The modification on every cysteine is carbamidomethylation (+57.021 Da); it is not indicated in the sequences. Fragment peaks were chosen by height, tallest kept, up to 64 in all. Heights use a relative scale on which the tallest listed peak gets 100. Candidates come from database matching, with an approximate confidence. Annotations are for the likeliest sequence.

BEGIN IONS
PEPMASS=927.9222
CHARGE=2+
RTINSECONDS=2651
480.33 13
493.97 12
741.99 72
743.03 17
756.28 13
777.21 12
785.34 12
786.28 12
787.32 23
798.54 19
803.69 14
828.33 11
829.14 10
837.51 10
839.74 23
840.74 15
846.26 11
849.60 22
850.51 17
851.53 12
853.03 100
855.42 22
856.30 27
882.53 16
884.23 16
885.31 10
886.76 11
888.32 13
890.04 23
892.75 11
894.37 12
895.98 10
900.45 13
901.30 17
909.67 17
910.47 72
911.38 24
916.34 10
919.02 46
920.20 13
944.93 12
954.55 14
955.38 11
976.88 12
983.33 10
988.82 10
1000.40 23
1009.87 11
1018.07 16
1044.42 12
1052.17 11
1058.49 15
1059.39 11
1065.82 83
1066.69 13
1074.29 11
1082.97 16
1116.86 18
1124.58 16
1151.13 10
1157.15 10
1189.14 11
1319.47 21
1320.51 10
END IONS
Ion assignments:
785.34	y6
1058.49	y8
1319.47	y10
798.54	y12 2+
884.23	b8
919.02	p-H2O 2+
885.31	b8 iso1
1059.39	y8 iso1
1320.51	y10 iso1
Peptide: TGTYLNM[+15.9949]SWSEFFQK (very likely, 90%)
Molecular formula: C85H119N19O26S
Theoretical neutral mass: 1853.8294 Da
Precursor mass error: +0.2 ppm
Protein: L-fucose kinase (FCSK, A0A9L0RJQ5)
Species: Equus caballus
Stretches of unproven order: T1-T3, Y4-L5, N6-M7, S10-K15

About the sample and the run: The sample was prepared from Equus caballus. Cleaved with trypsin. MS instrument: Orbitrap Fusion. MS2 resolution: low (0.5 m/z tolerance).